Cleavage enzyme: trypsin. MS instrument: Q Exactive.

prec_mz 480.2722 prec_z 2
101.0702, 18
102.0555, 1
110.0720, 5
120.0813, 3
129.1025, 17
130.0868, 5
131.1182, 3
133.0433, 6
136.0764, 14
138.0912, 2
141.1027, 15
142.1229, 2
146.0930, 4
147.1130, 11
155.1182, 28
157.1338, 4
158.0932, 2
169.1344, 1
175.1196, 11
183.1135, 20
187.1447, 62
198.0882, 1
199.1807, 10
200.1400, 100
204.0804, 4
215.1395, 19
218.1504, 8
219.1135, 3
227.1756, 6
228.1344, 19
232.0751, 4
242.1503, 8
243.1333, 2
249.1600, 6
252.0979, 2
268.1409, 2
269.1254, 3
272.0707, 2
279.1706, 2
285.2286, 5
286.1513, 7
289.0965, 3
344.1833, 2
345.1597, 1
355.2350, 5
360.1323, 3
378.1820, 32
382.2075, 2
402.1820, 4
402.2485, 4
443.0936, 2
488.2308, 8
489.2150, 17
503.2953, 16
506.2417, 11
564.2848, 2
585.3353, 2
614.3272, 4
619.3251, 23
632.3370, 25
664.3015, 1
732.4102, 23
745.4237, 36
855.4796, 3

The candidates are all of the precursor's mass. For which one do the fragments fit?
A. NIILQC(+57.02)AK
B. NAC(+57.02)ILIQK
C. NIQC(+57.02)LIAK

A - NIILQC(+57.02)AK. In terms of matched b and y ions, the counts are 7 for A, 1 for B and 4 for C.

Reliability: 99%
Fragment assignments: 101.0702 is imm Q, 129.1025 is y1-H2O, 130.0868 is y1-NH3, 133.0433 is imm C(cam), 147.1130 is y1, 200.1400 is a2, 218.1504 is y2, 228.1344 is b2, 355.2350 is internal-ILQ, 360.1323 is internal-QC(+57.02)A, 378.1820 is y3, 402.1820 is internal-LQC(+57.02), 488.2308 is y4-H2O, 489.2150 is y4-NH3, 506.2417 is y4, 619.3251 is y5, 732.4102 is y6